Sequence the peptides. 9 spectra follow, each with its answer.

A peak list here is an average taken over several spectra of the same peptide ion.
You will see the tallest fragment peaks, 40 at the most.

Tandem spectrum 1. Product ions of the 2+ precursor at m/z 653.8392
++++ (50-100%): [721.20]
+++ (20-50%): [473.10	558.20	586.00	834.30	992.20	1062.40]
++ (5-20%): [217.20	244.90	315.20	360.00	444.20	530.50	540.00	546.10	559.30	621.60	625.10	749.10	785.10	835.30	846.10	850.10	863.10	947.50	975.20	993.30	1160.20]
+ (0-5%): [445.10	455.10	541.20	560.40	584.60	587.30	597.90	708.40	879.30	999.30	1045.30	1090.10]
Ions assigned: [(721.20, "y6"), (1062.40, "y9"), (586.00, "b5"), (834.30, "y7"), (558.20, "y5"), (473.10, "b4"), (992.20, "b8"), (749.10, "b6"), (444.20, "y4"), (947.50, "y8"), (360.00, "b3"), (315.20, "y3"), (540.00, "y5-H2O"), (975.20, "b8-NH3"), (244.90, "b2"), (863.10, "b7"), (559.30, "y5+i"), (993.30, "b8+i"), (455.10, "b4-H2O"), (1045.30, "y9-NH3")]
First choice: MIDLLYNEPAK, probability 99%

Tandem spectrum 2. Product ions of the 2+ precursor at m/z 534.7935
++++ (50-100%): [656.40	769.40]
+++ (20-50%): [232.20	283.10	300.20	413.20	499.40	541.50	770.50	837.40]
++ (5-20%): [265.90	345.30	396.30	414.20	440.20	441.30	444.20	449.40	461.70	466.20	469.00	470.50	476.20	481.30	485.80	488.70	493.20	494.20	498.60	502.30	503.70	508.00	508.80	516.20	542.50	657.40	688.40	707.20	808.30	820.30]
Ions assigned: [(656.40, "y6"), (769.40, "y7"), (300.20, "b3"), (413.20, "b4"), (541.50, "y5"), (232.20, "y2"), (770.50, "y7+i"), (283.10, "b3-NH3"), (837.40, "b8"), (657.40, "y6+i"), (449.40, "y8(2+)"), (345.30, "y3"), (542.50, "y5+i"), (396.30, "b4-NH3"), (414.20, "b4+i"), (444.20, "y4")]
First choice: NGQLDPVIGR, probability 99%

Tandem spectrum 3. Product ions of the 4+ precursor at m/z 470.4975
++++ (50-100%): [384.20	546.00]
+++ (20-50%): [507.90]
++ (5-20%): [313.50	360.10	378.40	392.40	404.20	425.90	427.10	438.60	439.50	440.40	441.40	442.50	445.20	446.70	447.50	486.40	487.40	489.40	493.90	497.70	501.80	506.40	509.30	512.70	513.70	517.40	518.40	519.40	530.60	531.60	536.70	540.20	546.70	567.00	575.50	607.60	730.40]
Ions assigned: [(384.20, "b9(3+)"), (546.00, "b13(3+)"), (575.50, "b9(2+)"), (540.20, "y9(2+) or b13-H2O(3+)"), (531.60, "b4 or y9-H2O(2+)"), (486.40, "y4"), (730.40, "y6"), (313.50, "b7(3+)")]
First choice: RAFRRLHPDEDQNPK, probability 95%

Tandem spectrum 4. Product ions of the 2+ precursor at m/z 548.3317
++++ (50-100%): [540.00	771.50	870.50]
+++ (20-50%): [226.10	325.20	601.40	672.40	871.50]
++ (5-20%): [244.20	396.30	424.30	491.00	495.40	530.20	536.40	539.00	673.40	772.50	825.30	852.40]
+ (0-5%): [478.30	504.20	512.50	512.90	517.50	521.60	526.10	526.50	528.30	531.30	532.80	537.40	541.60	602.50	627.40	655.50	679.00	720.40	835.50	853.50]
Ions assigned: [(870.50, "y8"), (771.50, "y7"), (226.10, "b2"), (672.40, "y6"), (325.20, "b3"), (871.50, "y8+i"), (601.40, "y5"), (772.50, "y7+i"), (852.40, "b8"), (244.20, "y2"), (424.30, "b4"), (495.40, "b5"), (673.40, "y6+i"), (396.30, "a4"), (602.50, "y5+i"), (835.50, "b8-NH3"), (478.30, "b5-NH3"), (504.20, "y4")]
First choice: PQVVAPFLPK, probability 99%

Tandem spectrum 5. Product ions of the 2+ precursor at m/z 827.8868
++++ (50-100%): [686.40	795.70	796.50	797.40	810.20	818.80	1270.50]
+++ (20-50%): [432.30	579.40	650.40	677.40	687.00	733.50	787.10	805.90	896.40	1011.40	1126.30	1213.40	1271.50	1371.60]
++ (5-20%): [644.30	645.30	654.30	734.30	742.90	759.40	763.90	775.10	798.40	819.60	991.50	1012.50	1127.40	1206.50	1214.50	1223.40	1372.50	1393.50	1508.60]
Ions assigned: [(1270.50, "y12"), (797.40, "y7"), (818.80, "prec-H2O(2+)"), (686.40, "y13(2+)"), (1011.40, "y9"), (650.40, "y6"), (1213.40, "y11"), (896.40, "y8"), (1126.30, "y10"), (1271.50, "y12+i"), (432.30, "y4"), (1371.60, "y13"), (579.40, "y5"), (1012.50, "y9+i"), (798.40, "y7+i"), (1393.50, "b14"), (1372.50, "y13+i"), (1214.50, "y11+i"), (1508.60, "b15"), (1127.40, "y10+i"), (759.40, "b8"), (1223.40, "b12"), (644.30, "b7"), (742.90, "y14(2+)")]
First choice: LGITGSDDVM(+15.99)AM(+15.99)GIDK, probability 99%

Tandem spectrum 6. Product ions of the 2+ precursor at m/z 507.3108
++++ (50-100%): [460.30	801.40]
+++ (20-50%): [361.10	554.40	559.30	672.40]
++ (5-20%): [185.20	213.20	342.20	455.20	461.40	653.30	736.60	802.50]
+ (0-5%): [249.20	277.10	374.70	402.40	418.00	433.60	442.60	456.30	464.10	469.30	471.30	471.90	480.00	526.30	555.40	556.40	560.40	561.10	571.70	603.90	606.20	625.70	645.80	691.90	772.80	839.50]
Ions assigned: [(801.40, "y6"), (460.30, "y3"), (559.30, "y4"), (672.40, "y5"), (361.10, "y2"), (554.40, "b5"), (213.20, "b2"), (802.50, "y6+i"), (455.20, "b4"), (653.30, "b6"), (185.20, "a2"), (342.20, "b3"), (461.40, "y3+i"), (526.30, "a5"), (560.40, "y4+i"), (839.50, "b7"), (456.30, "b4+i"), (555.40, "b5+i")]
First choice: LVELVVWR, probability 99%

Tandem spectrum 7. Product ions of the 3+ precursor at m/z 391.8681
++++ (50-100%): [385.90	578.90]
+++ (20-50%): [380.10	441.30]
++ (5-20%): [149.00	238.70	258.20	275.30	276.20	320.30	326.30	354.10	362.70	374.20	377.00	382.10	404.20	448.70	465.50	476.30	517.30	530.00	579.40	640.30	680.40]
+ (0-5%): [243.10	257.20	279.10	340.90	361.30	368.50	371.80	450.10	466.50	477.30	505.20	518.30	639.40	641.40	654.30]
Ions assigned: [(441.30, "b7-H2O(2+)"), (517.30, "y4"), (640.30, "b5-NH3"), (238.70, "b4-H2O(2+)"), (320.30, "b5-H2O(2+)"), (404.20, "y3"), (275.30, "y2"), (258.20, "y2-NH3"), (476.30, "b4-H2O"), (680.40, "y5"), (361.30, "b3-H2O"), (340.90, "y5(2+)"), (257.20, "y2-H2O"), (518.30, "y4+i"), (641.40, "b5-NH3+i")]
First choice: QLHDYLEQK, probability 99%

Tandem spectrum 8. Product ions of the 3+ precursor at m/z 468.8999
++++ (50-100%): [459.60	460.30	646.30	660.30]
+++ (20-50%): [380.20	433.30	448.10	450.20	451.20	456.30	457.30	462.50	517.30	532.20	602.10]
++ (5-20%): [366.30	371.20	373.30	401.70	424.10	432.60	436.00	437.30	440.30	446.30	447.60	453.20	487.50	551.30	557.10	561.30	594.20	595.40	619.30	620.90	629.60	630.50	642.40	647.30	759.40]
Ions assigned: [(646.30, "y5"), (660.30, "b7"), (532.20, "b5"), (517.30, "y4"), (602.10, "y11(2+)"), (380.20, "b8(2+)"), (401.70, "y7(2+)"), (371.20, "y3-NH3 or b8-H2O(2+)"), (373.30, "y6(2+)"), (647.30, "y5+i"), (759.40, "b8"), (551.30, "y10(2+)"), (437.30, "y8(2+)")]
First choice: SDTVEAGVEEIQK, probability 99%

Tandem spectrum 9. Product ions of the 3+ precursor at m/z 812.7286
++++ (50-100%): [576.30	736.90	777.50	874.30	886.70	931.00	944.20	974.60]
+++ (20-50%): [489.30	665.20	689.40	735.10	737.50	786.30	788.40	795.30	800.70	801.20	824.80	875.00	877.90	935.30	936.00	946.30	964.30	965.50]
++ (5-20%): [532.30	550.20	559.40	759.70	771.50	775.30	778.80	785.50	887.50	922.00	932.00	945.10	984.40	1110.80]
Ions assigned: [(944.20, "y18(2+)"), (886.70, "y17(2+)"), (736.90, "y14(2+)"), (576.30, "y5"), (874.30, "b17(2+)"), (931.00, "b18(2+)"), (974.60, "b19(2+)"), (964.30, "b9"), (665.20, "b6"), (489.30, "y4"), (689.40, "y6"), (788.40, "y7"), (824.80, "b16(2+)"), (532.30, "b5-H2O"), (550.20, "b5"), (775.30, "b15(2+)"), (1110.80, "y21(2+)"), (922.00, "b18-H2O(2+)")]
First choice: SEFSVDPTTPTGVC(+57.02)AVVLSNNNK, probability 90%

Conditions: Biological source: Schizosaccharomyces pombe. Fragmented using CID. Fragment tolerance: 0.5 m/z.